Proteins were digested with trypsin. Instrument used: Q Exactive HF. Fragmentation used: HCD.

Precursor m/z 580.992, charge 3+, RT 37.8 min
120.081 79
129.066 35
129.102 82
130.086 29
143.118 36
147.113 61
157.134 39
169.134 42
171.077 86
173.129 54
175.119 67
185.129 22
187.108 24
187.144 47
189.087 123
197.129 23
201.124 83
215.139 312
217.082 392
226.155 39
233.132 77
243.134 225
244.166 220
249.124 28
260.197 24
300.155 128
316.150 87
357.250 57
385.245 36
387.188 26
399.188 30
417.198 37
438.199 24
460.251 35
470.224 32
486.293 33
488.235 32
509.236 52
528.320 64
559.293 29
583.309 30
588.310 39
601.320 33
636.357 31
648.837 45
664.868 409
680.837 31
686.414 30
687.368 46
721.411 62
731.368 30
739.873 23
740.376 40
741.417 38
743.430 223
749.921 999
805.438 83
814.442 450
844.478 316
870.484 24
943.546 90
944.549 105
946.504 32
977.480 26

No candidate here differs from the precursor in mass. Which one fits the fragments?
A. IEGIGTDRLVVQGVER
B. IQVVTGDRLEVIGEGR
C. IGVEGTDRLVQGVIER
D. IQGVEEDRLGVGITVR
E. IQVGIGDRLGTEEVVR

IEGIGTDRLVVQGVER, option A.

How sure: 99%
Fragment assignments: y1 +R 175.12 | y4 +GVE 460.25 | y5 +Q 588.31 | y9²⁺ 528.32 | y11²⁺ +TD 636.36 | y12²⁺ +G 664.87 | y13²⁺ +I 721.41 | y14²⁺ +G 749.92 | y15²⁺ +E 814.44 | b2 +IE 243.13 | b3 +G 300.16 | y15-H2O²⁺ 805.44 | a2 215.14 | int TD-CO 189.09 | int TD 217.08 | int IGTD 387.19